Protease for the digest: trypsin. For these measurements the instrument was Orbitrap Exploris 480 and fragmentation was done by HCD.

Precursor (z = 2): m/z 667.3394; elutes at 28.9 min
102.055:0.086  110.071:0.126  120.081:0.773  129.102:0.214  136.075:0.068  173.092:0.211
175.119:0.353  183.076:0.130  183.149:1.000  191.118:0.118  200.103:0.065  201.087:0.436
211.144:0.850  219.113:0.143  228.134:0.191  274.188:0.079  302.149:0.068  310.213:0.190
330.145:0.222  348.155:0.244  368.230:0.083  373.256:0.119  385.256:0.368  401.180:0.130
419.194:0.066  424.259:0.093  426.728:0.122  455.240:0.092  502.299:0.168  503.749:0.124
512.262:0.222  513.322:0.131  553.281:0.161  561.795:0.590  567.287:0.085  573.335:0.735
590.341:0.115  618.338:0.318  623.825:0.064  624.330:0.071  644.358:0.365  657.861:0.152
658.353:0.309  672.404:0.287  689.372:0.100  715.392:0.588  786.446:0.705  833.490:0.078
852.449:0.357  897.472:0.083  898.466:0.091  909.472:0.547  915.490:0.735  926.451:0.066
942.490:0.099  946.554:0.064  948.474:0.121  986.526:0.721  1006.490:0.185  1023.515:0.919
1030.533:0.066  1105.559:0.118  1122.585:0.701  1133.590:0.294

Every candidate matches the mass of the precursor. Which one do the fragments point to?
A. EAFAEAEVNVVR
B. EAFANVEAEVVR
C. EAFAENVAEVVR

C

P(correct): 99%
Fragment assignments: {"y1": 175.119, "y2": 274.188, "y3": 373.256, "y4": 502.299, "y5": 573.335, "y6": 672.404, "y7": 786.446, "y8": 915.490, "y9": 986.526, "y10": 1133.590, "b2": 201.087, "b3": 348.155, "b4": 419.194, "y8-H2O": 897.472, "y8-NH3": 898.466, "b2-H2O": 183.076, "b3-H2O": 330.145, "b4-H2O": 401.180, "a1": 102.055, "a2": 173.092, "Imm-F": 120.081}